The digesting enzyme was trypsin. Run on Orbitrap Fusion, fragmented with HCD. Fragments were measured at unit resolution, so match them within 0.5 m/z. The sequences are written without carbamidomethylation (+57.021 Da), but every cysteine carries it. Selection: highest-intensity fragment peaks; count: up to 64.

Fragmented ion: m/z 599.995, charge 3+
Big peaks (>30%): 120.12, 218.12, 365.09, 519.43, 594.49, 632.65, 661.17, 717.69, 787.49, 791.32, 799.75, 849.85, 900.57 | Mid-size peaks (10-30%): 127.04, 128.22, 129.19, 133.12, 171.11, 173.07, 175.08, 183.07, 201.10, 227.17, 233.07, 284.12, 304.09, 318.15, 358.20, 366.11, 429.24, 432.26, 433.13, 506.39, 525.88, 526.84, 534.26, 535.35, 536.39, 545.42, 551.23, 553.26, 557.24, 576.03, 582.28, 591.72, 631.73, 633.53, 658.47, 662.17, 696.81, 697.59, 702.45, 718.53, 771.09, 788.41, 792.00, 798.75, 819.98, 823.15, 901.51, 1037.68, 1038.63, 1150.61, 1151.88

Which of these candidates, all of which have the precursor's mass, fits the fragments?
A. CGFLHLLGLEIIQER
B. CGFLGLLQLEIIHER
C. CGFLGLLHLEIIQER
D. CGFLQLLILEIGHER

C: CGFLGLLHLEIIQER. Count of matched b and y ions: 14 for A, 13 for B, 19 for C and 7 for D.

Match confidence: 99%
Annotation:
175.08  y1+
304.09  y2+
432.26  y3+
545.42  y4+
658.47  y5+
787.49  y6+
900.57  y7+
1037.68  y8+
519.43  y8++
1150.61  y9+
576.03  y9++
632.65  y10++
661.17  y11++
717.69  y12++
791.32  y13++
218.12  b2+
365.09  b3+
506.39  b9++
133.12  a1+
120.12  imm. F
366.11  b3+ 13C
788.41  y6+ 13C
901.51  y7+ 13C